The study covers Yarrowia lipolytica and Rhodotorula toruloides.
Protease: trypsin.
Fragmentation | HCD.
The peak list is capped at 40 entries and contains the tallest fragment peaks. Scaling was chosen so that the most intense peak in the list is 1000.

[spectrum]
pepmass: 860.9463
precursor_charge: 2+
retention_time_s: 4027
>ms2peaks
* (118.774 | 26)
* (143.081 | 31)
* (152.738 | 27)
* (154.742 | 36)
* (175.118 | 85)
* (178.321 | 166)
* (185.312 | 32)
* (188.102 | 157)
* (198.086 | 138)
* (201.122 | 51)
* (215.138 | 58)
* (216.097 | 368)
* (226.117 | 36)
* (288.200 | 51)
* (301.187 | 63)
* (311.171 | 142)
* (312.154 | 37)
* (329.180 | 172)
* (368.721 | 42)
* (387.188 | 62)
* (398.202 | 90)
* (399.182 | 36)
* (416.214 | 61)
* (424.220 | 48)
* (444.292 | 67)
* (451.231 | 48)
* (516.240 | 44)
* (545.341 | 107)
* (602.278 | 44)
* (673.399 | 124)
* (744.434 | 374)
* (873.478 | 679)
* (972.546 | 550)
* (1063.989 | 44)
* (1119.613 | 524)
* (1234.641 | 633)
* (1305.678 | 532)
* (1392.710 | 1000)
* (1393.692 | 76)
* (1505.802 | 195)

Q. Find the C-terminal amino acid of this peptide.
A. Arginine, symbol R.

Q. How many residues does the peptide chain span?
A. 16 amino acid residues.

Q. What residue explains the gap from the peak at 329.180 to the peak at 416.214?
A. Between the peaks lies a gap of 87.034, matching serine (S), for which the residue mass is 87.032.

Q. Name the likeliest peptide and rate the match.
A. NTLSADFVEAQTGVIR
P(correct): 0.99

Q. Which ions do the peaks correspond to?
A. 1392.710 [y(13)]; 873.478 [y(8)]; 1234.641 [y(11)]; 972.546 [y(9)]; 1305.678 [y(12)]; 1119.613 [y(10)]; 744.434 [y(7)]; 216.097 [b(2)]; 1505.802 [y(14)]; 329.180 [b(3)]; 188.102 [a(2)]; 311.171 [b(3)-H2O]; 198.086 [b(2)-H2O]; 673.399 [y(6)]; 545.341 [y(5)]; 398.202 [b(4)-H2O]; 175.118 [y(1)]; 444.292 [y(4)]; 301.187 [a(3)]; 387.188 [int(LSAD)]; 416.214 [b(4)]; 215.138 [int(TL)]; 288.200 [y(2)]; 201.122 [int(LS)]; 602.278 [b(6)]; 312.154 [b(3)-NH3]; 399.182 [b(4)-NH3]

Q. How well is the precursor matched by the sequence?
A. Error in ppm: -0.6 (calculated m/z 860.9469).